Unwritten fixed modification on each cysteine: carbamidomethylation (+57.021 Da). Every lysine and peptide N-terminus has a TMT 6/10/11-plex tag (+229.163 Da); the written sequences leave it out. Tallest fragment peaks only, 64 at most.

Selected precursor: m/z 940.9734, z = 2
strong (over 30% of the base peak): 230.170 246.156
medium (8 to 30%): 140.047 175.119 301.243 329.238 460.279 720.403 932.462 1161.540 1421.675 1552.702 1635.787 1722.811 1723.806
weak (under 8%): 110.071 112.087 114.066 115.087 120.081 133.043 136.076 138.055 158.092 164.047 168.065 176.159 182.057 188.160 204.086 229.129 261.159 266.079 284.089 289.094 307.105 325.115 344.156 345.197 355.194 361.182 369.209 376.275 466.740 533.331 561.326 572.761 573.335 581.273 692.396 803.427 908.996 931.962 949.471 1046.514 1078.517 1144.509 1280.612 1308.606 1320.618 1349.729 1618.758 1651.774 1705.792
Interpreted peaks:
175.119  y1 +R
246.156  y2 +A
361.182  y3 +D
573.335  y5 +LV
720.403  y6 +F
949.471  y8 +ND
1078.517  y9 +E
1320.618  y11 +NQ
1552.702  y13 +MT
329.238  b1 +V
460.279  b2 +M
561.326  b3 +T
803.427  b5 +NQ
932.462  b6 +E
1046.514  b7 +N
1161.540  b8 +D
1308.606  b9 +F
1635.787  b12 +LVD
158.092  y1-NH3
229.129  y2-NH3
344.156  y3-NH3
1144.509  b8-NH3
1618.758  b12-NH3
301.243  a1
533.331  a3
1280.612  a9
931.962  prec-H2O(2+)
261.159  FL internal
112.087  immonium R-NH3
120.081  immonium F
230.170  cleaved tag
Best match: VMTNQENDFLVDAR
Assignment confidence: 0.99
Competing matches: -
Mods: only the fixed ones; Calculated monoisotopic mass: 1879.9301 Da; Mass error: +1.1 ppm; Cleavages seen: 11 of 13; Taxon: Nematostella vectensis; Observed mass: 1879.932 Da

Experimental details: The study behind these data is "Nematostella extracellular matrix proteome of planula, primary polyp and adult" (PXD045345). Taxon: Nematostella vectensis. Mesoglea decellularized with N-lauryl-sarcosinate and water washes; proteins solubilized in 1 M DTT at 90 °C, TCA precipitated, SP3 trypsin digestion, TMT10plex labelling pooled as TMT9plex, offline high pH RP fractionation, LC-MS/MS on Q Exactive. Conditions of this sample: material: decellularized mesoglea (extracellular matrix). Proteolysis was carried out with trypsin. The mass spectrometer was Q Exactive.